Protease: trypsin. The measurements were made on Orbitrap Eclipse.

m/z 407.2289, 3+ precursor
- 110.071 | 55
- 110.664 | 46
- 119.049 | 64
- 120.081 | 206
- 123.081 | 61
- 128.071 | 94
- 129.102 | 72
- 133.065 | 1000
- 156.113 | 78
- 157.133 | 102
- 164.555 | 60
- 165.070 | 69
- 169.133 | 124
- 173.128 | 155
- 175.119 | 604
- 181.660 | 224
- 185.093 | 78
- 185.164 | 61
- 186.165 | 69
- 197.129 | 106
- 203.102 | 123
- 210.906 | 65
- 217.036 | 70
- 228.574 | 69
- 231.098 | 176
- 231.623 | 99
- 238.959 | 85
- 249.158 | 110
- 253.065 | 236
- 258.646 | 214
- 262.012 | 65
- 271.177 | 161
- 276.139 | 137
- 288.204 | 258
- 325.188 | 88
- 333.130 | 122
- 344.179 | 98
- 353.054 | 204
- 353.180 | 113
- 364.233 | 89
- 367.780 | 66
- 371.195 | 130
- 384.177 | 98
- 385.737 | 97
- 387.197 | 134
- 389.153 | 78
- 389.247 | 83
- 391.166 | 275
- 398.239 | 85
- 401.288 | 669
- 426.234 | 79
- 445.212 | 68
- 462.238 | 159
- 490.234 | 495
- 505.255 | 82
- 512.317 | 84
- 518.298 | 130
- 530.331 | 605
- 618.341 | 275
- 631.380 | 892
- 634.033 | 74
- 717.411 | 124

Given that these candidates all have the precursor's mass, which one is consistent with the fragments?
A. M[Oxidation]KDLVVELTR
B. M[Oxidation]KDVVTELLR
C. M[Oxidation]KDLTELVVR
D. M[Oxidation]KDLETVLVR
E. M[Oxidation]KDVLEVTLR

The answer is M[Oxidation]KDVVTELLR, option B.

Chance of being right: 0.99
Ions assigned:
y1 175.119
y2 288.204
y3 401.288
y4 530.331
y5 631.380
b2 276.139
b3 391.166
b4 490.234
y2-NH3 271.177
y4-H2O 512.317
b4-CH4SO 426.234
a4 462.238